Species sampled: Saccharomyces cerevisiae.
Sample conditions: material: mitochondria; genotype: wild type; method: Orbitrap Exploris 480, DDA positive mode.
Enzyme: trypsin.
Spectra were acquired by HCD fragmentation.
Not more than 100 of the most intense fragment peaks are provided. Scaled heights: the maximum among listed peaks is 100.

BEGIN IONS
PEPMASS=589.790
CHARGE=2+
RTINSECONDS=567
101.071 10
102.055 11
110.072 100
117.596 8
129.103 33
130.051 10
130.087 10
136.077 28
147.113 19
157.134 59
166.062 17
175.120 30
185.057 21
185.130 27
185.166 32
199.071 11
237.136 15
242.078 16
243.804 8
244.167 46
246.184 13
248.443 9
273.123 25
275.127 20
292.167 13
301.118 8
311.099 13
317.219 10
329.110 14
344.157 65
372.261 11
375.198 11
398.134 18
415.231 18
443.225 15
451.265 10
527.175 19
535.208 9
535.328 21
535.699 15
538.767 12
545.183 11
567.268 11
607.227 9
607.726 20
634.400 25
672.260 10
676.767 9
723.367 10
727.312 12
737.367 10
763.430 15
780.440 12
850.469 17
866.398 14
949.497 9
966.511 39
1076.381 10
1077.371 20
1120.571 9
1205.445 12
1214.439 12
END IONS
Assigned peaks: 102.055 -> immonium E, 129.103 -> y1-H2O, 130.087 -> y1-NH3, 136.077 -> immonium Y, 147.113 -> y1, 185.057 -> b2, 242.078 -> b3, 244.167 -> y2, 311.099 -> b4-H2O, 329.110 -> b4, 372.261 -> y3, 398.134 -> b5-H2O, 527.175 -> b6-H2O, 535.328 -> y4, 545.183 -> b6, 634.400 -> y5, 763.430 -> y6, 850.469 -> y7
Best match: SN[Ammonia-loss]GSSEVYKPK
Certainty: 75%